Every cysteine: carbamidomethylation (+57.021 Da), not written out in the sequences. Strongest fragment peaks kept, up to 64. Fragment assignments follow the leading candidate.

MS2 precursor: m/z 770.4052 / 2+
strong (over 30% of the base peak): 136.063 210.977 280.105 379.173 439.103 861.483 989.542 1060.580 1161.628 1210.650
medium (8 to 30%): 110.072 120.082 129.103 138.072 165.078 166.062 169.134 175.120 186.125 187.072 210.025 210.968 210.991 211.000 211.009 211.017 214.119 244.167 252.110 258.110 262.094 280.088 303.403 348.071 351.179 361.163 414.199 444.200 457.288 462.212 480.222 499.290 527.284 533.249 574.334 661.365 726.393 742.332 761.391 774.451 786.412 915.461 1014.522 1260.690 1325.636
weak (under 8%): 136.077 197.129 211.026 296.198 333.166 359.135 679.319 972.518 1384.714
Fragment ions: immonium H 110.072; b1 166.062; y1 175.120; int. NV-CO 186.125; int. NV 214.119; a2 252.110; b2-H2O 262.094; b2 280.105; a3 351.179; b3-H2O 361.163; b3 379.173; b4-H2O 462.212; b4 480.222; b5-H2O 533.249; y6 574.334; y7 661.365; b6 679.319; precursor-H2O^2 761.391; y8 774.451; y9 861.483; y10-NH3 972.518; y10 989.542; y11 1060.580; y12 1161.628; y13 1260.690
Top hit: (fo)-HNVTAQSISGTGALR
P(correct): 0.90
Lower-ranked matches: none
Mods: formylation on the N-terminus; Formula: C63H106N22O23; Precursor mass error: +10.2 ppm; Explained intensity: 49%; Cleavages seen: 10 of 14; Observed mass: 1538.796 Da

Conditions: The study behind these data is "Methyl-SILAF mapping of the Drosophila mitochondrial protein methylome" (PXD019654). Source organism: Drosophila melanogaster. The protease used was trypsin. How were the ions fragmented? By HCD.